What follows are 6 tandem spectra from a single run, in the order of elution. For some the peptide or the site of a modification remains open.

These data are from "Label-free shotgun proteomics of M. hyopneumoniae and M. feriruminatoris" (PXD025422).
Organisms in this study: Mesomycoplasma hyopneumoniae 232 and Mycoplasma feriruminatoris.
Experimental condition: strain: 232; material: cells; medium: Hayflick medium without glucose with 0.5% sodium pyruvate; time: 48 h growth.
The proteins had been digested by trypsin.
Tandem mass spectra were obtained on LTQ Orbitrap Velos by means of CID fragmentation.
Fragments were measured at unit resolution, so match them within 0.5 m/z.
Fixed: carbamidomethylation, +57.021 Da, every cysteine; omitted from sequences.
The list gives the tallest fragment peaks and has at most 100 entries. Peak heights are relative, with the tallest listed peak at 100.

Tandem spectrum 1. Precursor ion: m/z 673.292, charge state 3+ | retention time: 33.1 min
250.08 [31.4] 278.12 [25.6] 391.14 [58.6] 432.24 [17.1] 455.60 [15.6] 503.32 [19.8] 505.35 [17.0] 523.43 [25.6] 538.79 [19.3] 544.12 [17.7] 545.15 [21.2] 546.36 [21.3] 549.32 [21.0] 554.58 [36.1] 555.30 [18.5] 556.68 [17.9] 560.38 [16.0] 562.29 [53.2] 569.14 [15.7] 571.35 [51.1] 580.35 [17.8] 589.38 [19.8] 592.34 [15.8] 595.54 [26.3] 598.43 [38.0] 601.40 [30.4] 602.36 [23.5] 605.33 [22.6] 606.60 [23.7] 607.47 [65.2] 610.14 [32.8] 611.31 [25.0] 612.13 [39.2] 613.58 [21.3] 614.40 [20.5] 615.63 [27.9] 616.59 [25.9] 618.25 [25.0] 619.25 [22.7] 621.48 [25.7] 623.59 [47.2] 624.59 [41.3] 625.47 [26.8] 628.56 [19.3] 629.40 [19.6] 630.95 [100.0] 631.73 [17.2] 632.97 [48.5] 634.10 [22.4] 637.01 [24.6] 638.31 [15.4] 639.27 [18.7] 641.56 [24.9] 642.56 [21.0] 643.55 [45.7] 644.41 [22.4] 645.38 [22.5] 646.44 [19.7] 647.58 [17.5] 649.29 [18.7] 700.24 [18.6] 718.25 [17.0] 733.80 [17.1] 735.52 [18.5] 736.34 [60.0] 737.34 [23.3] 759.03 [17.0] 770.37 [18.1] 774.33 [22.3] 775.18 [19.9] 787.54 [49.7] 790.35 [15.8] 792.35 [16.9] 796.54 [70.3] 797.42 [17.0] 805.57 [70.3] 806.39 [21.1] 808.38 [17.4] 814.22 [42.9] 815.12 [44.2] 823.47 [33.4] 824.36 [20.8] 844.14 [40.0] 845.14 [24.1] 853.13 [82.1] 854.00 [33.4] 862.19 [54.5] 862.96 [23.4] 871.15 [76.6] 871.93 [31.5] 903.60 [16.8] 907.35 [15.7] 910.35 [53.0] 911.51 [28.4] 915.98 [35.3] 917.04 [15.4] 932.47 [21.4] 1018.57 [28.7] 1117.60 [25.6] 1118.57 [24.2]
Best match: NYLGTENN[Deamidated]NSSSSSGTEQK (moderate); else NYLGTENNN[Deamidated]SSSSSGTEQK (very weak); else NYLGTEN[Deamidated]NNSSSSSGTEQK (very weak)
The doubt is over which residue is modified.
From protein: P146 adhesin like-protein, p97 paralog (p146, Q5ZZM3)
Taxon: Mesomycoplasma hyopneumoniae
Observed mass: 2016.854 Da
Fragment assignments (best match): y4 (505.35), y5 (562.29), y6 (649.29), y7 (736.34), y8 (823.47), y9 (910.35), y9²⁺ (455.60), y14²⁺ (735.52), y16²⁺ (814.22), y17²⁺ (871.15), b2 (278.12), b3 (391.14), b5 (549.32), b7 (792.35), b8 (907.35), b10²⁺ (554.58), b11²⁺ (598.43), b7-H2O (774.33), b12-H2O²⁺ (632.97), a2 (250.08), y7+i (737.34), y8+i (824.36), y9+i (911.51)

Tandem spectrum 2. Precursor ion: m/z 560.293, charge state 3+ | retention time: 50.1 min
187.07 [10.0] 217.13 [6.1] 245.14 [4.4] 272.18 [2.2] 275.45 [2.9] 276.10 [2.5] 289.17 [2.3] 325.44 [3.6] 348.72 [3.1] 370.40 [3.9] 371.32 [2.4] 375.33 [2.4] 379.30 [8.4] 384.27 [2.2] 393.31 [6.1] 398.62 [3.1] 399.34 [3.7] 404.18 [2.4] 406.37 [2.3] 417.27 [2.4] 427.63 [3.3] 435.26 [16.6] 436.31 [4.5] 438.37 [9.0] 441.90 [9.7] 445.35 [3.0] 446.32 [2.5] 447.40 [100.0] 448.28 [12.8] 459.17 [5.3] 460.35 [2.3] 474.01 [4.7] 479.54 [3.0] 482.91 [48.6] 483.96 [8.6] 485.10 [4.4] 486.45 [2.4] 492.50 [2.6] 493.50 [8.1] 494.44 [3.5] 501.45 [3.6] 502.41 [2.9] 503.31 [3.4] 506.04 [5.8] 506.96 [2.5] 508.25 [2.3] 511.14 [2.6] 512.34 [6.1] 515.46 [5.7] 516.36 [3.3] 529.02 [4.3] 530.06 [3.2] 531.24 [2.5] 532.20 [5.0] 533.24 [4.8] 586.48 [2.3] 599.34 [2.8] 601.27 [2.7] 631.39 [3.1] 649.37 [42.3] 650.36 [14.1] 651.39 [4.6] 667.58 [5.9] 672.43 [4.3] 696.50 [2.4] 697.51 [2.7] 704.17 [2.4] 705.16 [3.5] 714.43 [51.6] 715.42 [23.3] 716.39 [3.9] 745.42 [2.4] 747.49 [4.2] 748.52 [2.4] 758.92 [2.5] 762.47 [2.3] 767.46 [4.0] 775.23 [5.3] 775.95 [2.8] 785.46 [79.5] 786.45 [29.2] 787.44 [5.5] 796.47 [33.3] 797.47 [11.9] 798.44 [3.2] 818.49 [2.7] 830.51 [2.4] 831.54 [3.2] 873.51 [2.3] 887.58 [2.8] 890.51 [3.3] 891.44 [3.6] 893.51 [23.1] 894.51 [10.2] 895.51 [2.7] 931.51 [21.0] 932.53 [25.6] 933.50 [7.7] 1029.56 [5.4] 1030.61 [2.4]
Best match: LREISDAPFVDCKK isolated at M+1 (very strong)
Modifications: only the fixed ones
Chemical formula: C73H120N20O23S
From protein: Elongation factor Ts (tsf, Q601Z2)
Taxon: Mesomycoplasma hyopneumoniae
Observed mass: 1677.857 Da (M+1 peak)
Fragment assignments: y3 (435.26), y5 (649.37), y6 (796.47), y7 (893.51), y7²⁺ (447.40), y8²⁺ (482.91), b3 (399.34), b4 (512.34), b5 (599.34), b6 (714.43), b7 (785.46), b8²⁺ (441.90), b9 (1029.56), y7-H2O²⁺ (438.37), y3+i (436.31), y5+i (650.36), b6+i (715.42), b7+i (786.45), y6+i (797.47), y7+i (894.51), b9+i (1030.61)

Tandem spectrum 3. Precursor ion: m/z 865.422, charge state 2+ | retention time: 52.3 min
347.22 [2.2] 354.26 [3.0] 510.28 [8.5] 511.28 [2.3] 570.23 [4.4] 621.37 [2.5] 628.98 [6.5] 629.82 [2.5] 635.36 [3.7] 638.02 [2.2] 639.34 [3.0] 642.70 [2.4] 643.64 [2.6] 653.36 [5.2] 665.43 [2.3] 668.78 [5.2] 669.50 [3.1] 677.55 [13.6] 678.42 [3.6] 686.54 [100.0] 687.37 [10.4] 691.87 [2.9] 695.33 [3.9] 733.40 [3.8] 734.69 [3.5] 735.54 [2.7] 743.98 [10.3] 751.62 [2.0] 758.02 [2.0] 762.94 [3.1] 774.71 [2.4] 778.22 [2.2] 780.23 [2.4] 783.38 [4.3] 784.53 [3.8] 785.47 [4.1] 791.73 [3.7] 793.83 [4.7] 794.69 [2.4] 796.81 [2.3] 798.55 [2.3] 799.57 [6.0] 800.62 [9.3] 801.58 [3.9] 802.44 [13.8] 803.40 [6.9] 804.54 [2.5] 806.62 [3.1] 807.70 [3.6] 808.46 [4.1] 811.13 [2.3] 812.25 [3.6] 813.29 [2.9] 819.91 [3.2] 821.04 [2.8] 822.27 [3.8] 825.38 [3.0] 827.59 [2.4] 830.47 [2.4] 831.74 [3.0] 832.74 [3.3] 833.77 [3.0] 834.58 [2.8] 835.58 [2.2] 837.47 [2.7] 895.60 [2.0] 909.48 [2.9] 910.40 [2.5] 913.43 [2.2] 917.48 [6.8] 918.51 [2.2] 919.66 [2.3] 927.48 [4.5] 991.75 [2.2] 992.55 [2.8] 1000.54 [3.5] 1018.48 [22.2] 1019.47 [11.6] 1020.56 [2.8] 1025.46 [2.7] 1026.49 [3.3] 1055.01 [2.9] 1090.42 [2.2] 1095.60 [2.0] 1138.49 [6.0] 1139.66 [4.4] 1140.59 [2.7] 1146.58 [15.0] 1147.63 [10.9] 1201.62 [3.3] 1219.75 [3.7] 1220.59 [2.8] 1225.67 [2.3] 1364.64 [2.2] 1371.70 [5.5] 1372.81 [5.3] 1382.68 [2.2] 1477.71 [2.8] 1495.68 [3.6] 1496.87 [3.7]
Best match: ELDPQKTDYEYISK isolated at M+1 (very strong)
Modifications: none
Chemical formula: C77H117N17O28
From protein: Lipoprotein (mhp377, Q600S7)
Taxon: Mesomycoplasma hyopneumoniae
Observed mass: 1728.829 Da (M+1 peak)
Fragment assignments: y3 (347.22), y4 (510.28), y5 (639.34), y6 (802.44), y7 (917.48), y8 (1018.48), y9 (1146.58), y11 (1371.70), y11²⁺ (686.54), y12²⁺ (743.98), y13²⁺ (800.62), b8 (927.48), b11 (1382.68), b12 (1495.68), y5-H2O (621.37), y8-H2O (1000.54), y11-H2O²⁺ (677.55), b8-H2O (909.48), b10-H2O (1201.62), b11-H2O (1364.64), b12-H2O (1477.71), y4+i (511.28), y6+i (803.40), y7+i (918.51), y8+i (1019.47), y9+i (1147.63), y11+i (1372.81), b12+i (1496.87)

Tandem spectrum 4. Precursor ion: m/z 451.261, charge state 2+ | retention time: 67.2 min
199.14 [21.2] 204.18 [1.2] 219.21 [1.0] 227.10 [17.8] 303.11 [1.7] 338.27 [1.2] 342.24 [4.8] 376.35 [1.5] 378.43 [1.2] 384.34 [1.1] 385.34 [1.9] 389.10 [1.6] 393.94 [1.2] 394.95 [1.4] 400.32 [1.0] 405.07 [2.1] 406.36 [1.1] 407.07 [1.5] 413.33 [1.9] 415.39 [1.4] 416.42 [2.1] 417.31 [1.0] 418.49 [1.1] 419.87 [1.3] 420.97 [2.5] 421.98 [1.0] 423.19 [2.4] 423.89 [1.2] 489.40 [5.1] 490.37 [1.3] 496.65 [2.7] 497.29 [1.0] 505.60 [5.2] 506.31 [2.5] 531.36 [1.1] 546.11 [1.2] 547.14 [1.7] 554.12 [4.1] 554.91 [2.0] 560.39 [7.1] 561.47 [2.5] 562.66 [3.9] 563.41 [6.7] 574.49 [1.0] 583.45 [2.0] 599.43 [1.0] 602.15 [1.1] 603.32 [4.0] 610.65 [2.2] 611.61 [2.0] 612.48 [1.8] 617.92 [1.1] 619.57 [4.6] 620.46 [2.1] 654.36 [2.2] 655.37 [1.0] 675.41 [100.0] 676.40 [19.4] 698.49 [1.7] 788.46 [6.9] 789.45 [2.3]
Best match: LLDAWVGK (very strong)
Modifications: none
Chemical formula: C43H68N10O11
From protein: P146 adhesin like-protein, p97 paralog (p146, Q5ZZM3)
Taxon: Mesomycoplasma hyopneumoniae
Observed mass: 900.507 Da
Specificity: one end was not made by the enzyme
Fragment assignments: y4 (489.40), y5 (560.39), y6 (675.41), y7 (788.46), b2 (227.10), b3 (342.24), a2 (199.14), y4+i (490.37), y5+i (561.47), y6+i (676.40), y7+i (789.45)

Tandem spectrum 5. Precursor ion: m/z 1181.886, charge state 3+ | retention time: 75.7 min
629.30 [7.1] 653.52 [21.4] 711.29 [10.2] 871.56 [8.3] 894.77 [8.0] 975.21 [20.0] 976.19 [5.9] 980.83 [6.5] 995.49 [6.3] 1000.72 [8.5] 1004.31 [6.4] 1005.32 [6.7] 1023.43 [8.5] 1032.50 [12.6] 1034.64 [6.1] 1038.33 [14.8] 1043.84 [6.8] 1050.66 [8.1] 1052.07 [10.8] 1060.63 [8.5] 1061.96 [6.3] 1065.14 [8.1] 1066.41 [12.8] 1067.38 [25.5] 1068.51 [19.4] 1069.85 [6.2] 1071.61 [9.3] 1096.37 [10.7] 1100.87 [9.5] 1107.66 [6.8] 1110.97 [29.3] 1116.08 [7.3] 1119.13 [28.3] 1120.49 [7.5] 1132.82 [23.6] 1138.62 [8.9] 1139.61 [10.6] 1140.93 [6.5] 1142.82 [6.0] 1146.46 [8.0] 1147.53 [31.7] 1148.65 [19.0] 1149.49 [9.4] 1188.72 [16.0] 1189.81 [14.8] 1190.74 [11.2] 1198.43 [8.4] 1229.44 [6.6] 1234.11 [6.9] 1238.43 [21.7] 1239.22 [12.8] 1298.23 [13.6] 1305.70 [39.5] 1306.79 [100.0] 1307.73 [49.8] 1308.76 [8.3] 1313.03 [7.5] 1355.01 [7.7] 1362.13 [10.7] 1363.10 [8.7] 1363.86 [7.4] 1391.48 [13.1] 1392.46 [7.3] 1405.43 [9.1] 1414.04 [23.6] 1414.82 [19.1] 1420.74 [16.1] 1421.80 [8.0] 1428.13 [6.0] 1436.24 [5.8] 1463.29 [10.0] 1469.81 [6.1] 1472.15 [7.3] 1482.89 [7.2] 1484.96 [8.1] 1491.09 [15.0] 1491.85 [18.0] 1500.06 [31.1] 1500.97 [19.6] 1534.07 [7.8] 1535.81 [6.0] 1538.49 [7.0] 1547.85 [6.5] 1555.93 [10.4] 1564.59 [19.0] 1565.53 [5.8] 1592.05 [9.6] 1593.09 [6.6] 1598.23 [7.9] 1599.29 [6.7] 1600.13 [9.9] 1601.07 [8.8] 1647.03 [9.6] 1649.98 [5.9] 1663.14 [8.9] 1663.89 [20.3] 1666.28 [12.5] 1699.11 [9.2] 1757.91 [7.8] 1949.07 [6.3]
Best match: VLMAEGDTIHVGQ[Deamidated]EIYHIDDGSRAETEVEEAK isolated at M+1 (strong)
Modifications: deamidation on Q13
Chemical formula: C150H236N40O57S
From protein: Dihydrolipoyl dehydrogenase (pdhD, Q600F1)
Taxon: Mesomycoplasma hyopneumoniae
Observed mass: 3542.636 Da (M+1 peak)
Fragment assignments: y12 (1305.70), y12²⁺ (653.52), y13 (1420.74), y14 (1535.81), y17 (1949.07), y17²⁺ (975.21), y19²⁺ (1096.37), y23²⁺ (1306.79), y27²⁺ (1500.06), y27³⁺ (1000.72), b16 (1757.91), b27²⁺ (1484.96), b29³⁺ (1066.41), b31²⁺ (1699.11), y28-H2O²⁺ (1555.93), b10 or y29³⁺ (1067.38), y13+i (1421.80)

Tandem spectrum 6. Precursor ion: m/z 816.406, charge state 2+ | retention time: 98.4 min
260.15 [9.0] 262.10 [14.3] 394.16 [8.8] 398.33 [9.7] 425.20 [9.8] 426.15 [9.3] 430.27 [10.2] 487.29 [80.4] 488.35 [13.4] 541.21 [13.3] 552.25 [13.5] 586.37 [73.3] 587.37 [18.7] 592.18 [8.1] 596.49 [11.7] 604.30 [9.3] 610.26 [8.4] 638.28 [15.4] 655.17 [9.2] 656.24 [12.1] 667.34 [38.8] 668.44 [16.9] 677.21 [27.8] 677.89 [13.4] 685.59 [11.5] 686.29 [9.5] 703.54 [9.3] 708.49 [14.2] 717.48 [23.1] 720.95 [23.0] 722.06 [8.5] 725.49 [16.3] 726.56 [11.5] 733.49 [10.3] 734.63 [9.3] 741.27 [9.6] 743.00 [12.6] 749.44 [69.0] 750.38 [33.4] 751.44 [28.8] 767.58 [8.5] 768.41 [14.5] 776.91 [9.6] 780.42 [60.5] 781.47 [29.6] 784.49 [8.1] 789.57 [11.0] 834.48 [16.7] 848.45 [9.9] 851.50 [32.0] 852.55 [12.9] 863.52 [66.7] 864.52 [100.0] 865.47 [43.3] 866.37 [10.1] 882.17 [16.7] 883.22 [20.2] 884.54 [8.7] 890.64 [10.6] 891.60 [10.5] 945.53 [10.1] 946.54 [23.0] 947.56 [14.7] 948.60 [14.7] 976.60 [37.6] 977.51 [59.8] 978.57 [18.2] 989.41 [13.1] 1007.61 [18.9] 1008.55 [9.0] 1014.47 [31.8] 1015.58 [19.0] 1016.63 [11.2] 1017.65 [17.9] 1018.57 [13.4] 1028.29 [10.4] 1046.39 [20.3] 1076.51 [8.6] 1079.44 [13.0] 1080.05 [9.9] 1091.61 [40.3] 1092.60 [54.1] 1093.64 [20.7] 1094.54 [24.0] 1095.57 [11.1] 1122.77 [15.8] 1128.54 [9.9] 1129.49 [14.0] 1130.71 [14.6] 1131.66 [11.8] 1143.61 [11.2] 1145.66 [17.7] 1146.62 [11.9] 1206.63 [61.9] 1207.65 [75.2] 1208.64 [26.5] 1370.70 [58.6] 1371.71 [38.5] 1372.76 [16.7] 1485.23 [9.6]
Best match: FNYDDLN[Deamidated]YVGGLLK (very strong)
Modifications: deamidation on N7
Chemical formula: C76H110N16O24
From protein: PB1 domain-containing protein (mhp683, Q5ZZM4)
Taxon: Mesomycoplasma hyopneumoniae
Observed mass: 1630.797 Da
Fragment assignments: y2 (260.15), y4 (430.27), y5 (487.29), y6 (586.37), y7 (749.44), y8 (864.52), y9 (977.51), y10 (1092.60), y11 (1207.65), y11²⁺ (604.30), y12 (1370.70), y13²⁺ (743.00), b2 (262.10), b3 (425.20), b5 (655.17), b6 (768.41), b8 (1046.39), b5-NH3 (638.28), y5+i (488.35), y6+i (587.37), y7+i (750.38), y8+i (865.47), y9+i (978.57), y10+i (1093.64), y11+i (1208.64), y12+i (1371.71)